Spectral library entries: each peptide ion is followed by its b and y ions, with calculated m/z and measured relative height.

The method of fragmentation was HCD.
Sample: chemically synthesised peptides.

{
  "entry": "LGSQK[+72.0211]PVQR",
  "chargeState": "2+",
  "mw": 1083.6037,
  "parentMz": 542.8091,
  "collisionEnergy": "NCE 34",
  "mz_array": [171.113,175.119,258.145,303.178,350.211,386.203,402.246,414.240,457.756,486.267,499.299,586.320,699.415,827.473,914.505,971.527],
  "intensity_array": [12.7,41.7,4.3,7.1,3.1,3.0,3.2,2.3,1.3,1.0,100.0,2.2,34.5,10.3,9.4,24.7],
  "ann": ["b2+","y1+","b3+","y2+","y5++","b4+","y3+","y6++","y7++","y8++","y4+","b5+","y5+","y6+","y7+","y8+"]
}

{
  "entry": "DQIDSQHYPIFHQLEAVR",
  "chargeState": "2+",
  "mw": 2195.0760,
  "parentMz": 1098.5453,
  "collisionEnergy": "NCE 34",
  "mz_array": [175.119,244.093,274.187,345.224,357.177,472.204,605.341,824.353,852.469,987.417,1209.674,1372.737],
  "intensity_array": [37.5,37.8,22.9,10.3,10.5,9.5,11.2,24.8,17.1,22.4,100.0,38.8],
  "ann": ["y1+","b2+","y2+","y3+","b3+","b4+","y10++","b7+","y7+","b8+","y10+","y11+"]
}

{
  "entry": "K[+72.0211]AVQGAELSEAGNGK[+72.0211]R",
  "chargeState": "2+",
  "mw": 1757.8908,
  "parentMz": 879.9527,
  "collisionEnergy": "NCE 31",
  "mz_array": [175.119,272.160,371.229,375.235,499.287,556.309,603.321,627.346,630.813,674.358,756.389,803.401,890.433,956.505,1003.517,1132.559,1203.596,1260.618,1384.670,1388.676,1487.745,1558.782],
  "intensity_array": [84.1,100.0,73.3,9.0,18.4,3.1,17.3,6.3,20.1,25.1,6.5,2.8,53.2,3.2,62.2,31.6,16.8,70.7,9.7,42.1,20.2,11.6],
  "ann": ["y1+","b2+","b3+","y2+","b4+","b5+","y5+","b6+","y12++","y6+","b7+","y7+","y8+","b9+","y9+","y10+","y11+","y12+","b14+","y13+","y14+","y15+"]
}

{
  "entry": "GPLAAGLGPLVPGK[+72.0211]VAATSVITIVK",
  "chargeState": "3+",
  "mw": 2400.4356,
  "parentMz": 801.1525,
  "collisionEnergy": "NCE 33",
  "mz_array": [147.113,155.081,246.181,268.166,339.203,460.313,573.397,580.345,637.367,728.443,759.497,847.504,931.582,946.572,1002.619,1101.688,1455.878],
  "intensity_array": [95.4,58.0,16.6,91.0,56.8,26.6,15.9,21.5,19.1,45.6,14.1,30.1,53.1,100.0,93.6,36.8,19.9],
  "ann": ["y1+","b2+","y2+","b3+","b4+","y4+","y5+","b7+","b8+","y14++","y7+","b10+","y9+","b11+","y10+","y11+","y14+"]
}

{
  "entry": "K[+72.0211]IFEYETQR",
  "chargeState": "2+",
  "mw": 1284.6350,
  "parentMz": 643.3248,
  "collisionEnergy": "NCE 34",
  "mz_array": [175.119,303.178,314.207,404.225,461.276,533.268,543.267,590.318,696.331,825.374,972.442,1085.526],
  "intensity_array": [10.9,2.1,11.6,7.0,3.6,5.7,0.4,0.9,22.2,17.9,100.0,13.1],
  "ann": ["y1+","y2+","b2+","y3+","b3+","y4+","y8++","b4+","y5+","y6+","y7+","y8+"]
}

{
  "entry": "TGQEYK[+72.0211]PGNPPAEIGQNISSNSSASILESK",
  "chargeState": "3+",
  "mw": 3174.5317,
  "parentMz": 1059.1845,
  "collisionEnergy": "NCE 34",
  "mz_array": [147.113,234.145,287.135,363.187,416.178,476.271,579.241,589.356,676.388,779.357,834.457,921.489,1016.513,1035.532,1047.474,1065.040,1122.564,1199.098,1209.596,1322.680,1436.723,1621.803],
  "intensity_array": [17.3,42.6,12.3,24.1,20.6,54.9,19.1,13.3,17.3,40.8,13.0,17.4,65.3,19.9,22.8,100.0,27.4,16.5,99.4,16.9,18.0,15.4],
  "ann": ["y1+","y2+","b3+","y3+","b4+","y4+","b5+","y5+","y6+","b6+","y8+","y9+","y20++","y10+","b9+","y21++","y11+","y24++","y12+","y13+","y14+","y16+"]
}

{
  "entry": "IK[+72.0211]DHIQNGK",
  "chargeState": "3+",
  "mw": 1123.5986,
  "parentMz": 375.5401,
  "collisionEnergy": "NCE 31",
  "mz_array": [147.113,204.134,280.164,283.650,314.207,318.177,340.192,348.693,404.222,406.206,446.236,506.265,559.320,566.293,679.377,696.379,807.436,811.406],
  "intensity_array": [15.6,18.2,3.6,5.2,9.4,21.1,2.8,30.8,4.1,17.4,25.2,100.0,20.2,38.7,6.0,10.1,4.1,9.1],
  "ann": ["y1+","y2+","y5++","b4++","b2+","y3+","b5++","y6++","b6++","y7++","y4+","y8++","y5+","b4+","b5+","y6+","b6+","y7+"]
}

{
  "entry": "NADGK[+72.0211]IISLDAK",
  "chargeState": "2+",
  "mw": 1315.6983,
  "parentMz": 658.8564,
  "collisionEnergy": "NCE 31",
  "mz_array": [147.113,186.087,218.150,301.114,323.692,333.177,358.136,380.234,446.261,480.292,508.803,533.293,550.285,558.252,601.835,646.377,671.336,759.461,784.420,871.452,959.577,984.536,1016.599,1099.563,1131.626,1202.663],
  "intensity_array": [22.3,100.0,52.5,21.0,0.8,32.7,13.0,0.7,18.9,6.1,2.7,92.5,0.7,19.8,0.9,94.3,8.6,86.7,1.9,0.4,15.4,0.2,40.5,0.5,61.5,2.3],
  "ann": ["y1+","b2+","y2+","b3+","y6++","y3+","b4+","y7++","y4+","y8++","y9++","y5+","b10++","b5+","y11++","y6+","b6+","y7+","b7+","b8+","y8+","b9+","y9+","b10+","y10+","y11+"]
}

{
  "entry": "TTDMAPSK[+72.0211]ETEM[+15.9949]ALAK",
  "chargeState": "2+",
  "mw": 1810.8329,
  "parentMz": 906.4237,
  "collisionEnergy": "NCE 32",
  "mz_array": [147.113,203.103,218.150,318.130,331.234,402.271,449.170,520.207,549.307,617.260,646.824,682.342,779.397,904.408,908.439,1195.588,1292.640,1363.677,1665.735],
  "intensity_array": [15.7,32.0,2.9,96.6,10.7,5.0,15.0,20.1,9.5,3.1,50.9,3.4,11.7,2.0,29.8,5.0,100.0,8.9,2.6],
  "ann": ["y1+","b2+","y2+","b3+","y3+","y4+","b4+","b5+","y5+","b6+","y11++","y12++","y7+","b8+","y8+","y10+","y11+","y12+","b15+"]
}

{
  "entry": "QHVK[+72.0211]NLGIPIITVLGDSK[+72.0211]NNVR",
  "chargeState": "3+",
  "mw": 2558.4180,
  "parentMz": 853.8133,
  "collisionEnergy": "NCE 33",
  "mz_array": [175.119,266.125,274.187,365.193,388.230,425.233,481.775,502.273,530.301,537.781,565.309,586.843,679.352,693.909,702.389,743.443,789.421,792.436,849.458,904.448,961.470,962.542,1074.554,1172.679,1173.622,1274.670,1285.763,1387.754,1485.879,1597.891],
  "intensity_array": [22.9,2.9,4.6,3.5,5.0,4.0,8.7,8.4,12.8,2.4,3.1,1.5,4.9,1.2,8.4,3.7,32.7,7.5,23.8,17.2,100.0,76.8,69.2,9.8,13.7,21.8,1.9,6.9,1.8,3.7],
  "ann": ["y1+","b2+","y2+","b3+","y3+","b7++","b8++","y4+","b9++","y9++","b4+","b10++","b5+","b12++","y5+","b13++","y6+","b6+","b7+","y7+","y8+","b8+","y9+","b10+","y10+","y11+","b11+","y12+","b13+","y14+"]
}

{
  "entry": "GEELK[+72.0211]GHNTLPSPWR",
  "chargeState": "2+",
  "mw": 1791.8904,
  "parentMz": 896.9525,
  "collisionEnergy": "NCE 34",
  "mz_array": [175.119,187.071,316.114,361.198,429.198,458.251,545.283,554.288,582.799,629.314,642.336,682.857,686.336,739.399,755.420,803.920,823.394,856.468,937.437,970.510,1038.485,1107.569,1151.569,1164.591,1335.654,1364.707],
  "intensity_array": [19.6,33.7,45.6,3.2,8.7,18.6,7.2,8.7,3.0,4.4,95.3,12.9,3.0,10.8,19.3,2.4,15.2,26.6,9.5,46.8,11.0,26.0,19.0,100.0,6.9,28.5],
  "ann": ["y1+","b2+","b3+","y2+","b4+","y3+","y4+","y9++","y10++","b5+","y5+","y11++","b6+","y12++","y6+","y13++","b7+","y7+","b8+","y8+","b9+","y9+","b10+","y10+","b12+","y11+"]
}

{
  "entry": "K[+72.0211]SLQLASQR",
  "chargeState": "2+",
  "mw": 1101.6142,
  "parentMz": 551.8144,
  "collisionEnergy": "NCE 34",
  "mz_array": [175.119,288.155,303.178,390.210,401.239,461.247,529.298,574.331,702.389,815.473,902.505],
  "intensity_array": [72.6,44.5,11.7,29.7,29.6,66.5,8.3,79.9,73.8,100.0,88.0],
  "ann": ["y1+","b2+","y2+","y3+","b3+","y4+","b4+","y5+","y6+","y7+","y8+"]
}

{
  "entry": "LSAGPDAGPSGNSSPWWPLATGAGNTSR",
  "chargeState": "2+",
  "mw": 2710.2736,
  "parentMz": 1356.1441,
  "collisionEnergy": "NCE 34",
  "mz_array": [175.119,201.123,272.160,329.182,534.263,669.320,766.373,1198.533,1481.666],
  "intensity_array": [39.4,23.6,79.6,23.7,38.4,28.7,100.0,25.0,28.8],
  "ann": ["y1+","b2+","b3+","b4+","y5+","b8+","b9+","b14+","b16+"]
}